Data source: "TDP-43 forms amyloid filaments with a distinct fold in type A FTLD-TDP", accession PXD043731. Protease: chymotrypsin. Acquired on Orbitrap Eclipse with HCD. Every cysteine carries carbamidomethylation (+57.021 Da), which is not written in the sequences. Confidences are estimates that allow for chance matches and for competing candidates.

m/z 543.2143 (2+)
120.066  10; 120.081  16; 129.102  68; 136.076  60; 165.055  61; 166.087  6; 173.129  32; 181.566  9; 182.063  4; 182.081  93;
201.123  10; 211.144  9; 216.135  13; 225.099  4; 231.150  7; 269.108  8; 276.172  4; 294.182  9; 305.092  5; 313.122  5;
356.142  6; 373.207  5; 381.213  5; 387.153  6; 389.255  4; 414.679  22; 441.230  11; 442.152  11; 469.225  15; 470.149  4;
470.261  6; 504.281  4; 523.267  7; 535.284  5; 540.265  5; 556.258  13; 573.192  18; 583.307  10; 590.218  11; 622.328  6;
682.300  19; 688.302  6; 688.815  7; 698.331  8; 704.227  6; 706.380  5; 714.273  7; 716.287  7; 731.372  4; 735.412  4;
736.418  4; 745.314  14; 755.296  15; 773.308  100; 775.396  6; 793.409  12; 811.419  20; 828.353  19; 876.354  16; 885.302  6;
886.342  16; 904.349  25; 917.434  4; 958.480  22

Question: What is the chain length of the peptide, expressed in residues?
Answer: 9 amino acid residues.

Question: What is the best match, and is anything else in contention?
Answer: SLMHSCGMY [near certain]

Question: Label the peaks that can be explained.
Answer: 773.308 -> b7, 182.081 -> y1, 136.076 -> imm. Y, 173.129 -> a2, 904.349 -> b8, 876.354 -> a8, 886.342 -> b8-H2O, 755.296 -> b7-H2O, 469.225 -> b4, 745.314 -> a7, 556.258 -> b5, 441.230 -> a4, 442.152 -> internal HSCG, 201.123 -> b2, 269.108 -> internal MH, 716.287 -> b6, 356.142 -> internal MHS, 885.302 -> y7, 305.092 -> internal SCG, 313.122 -> y2, 225.099 -> internal HS
Probable co-eluting peptide: KFIDTTSKF (2+), giving 166.087 -> y1, 276.172 -> b2, 294.182 -> y2, 381.213 -> y3, 389.255 -> b3, 504.281 -> b4, 583.307 -> y5, 706.380 -> b6, 793.409 -> b7, 811.419 -> y7